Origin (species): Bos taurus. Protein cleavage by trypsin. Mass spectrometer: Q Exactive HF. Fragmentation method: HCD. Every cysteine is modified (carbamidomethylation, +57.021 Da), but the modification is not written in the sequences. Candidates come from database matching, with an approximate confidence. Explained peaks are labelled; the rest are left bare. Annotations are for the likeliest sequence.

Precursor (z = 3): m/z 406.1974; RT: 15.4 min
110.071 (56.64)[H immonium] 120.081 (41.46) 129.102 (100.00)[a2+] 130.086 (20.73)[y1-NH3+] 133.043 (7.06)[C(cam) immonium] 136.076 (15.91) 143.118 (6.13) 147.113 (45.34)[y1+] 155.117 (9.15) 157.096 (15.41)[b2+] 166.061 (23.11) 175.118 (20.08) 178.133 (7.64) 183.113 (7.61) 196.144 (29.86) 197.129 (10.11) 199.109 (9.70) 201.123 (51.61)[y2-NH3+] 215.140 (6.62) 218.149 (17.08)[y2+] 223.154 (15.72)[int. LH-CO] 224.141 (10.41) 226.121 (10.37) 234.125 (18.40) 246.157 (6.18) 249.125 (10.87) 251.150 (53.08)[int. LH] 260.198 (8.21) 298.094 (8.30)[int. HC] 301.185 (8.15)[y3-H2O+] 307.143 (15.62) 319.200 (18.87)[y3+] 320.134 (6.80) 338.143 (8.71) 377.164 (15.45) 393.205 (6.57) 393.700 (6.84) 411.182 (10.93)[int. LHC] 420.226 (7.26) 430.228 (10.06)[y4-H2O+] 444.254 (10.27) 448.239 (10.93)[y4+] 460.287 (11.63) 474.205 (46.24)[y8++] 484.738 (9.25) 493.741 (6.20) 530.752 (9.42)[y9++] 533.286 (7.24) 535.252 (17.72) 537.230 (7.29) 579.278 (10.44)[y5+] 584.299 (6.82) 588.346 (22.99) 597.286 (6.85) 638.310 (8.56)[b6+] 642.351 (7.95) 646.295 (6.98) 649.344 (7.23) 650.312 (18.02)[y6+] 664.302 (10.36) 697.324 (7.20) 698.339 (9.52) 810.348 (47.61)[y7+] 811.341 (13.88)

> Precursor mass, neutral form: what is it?
First m/z − 1.00728, then × 3: 1215.570 Da.

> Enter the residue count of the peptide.
11 amino acid residues.

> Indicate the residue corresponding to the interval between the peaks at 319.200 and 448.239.
The observed gap, 129.039, agrees with the residue mass of glutamate (E), 129.043.

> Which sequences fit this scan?
GVLHCAMETAK [high, 99%]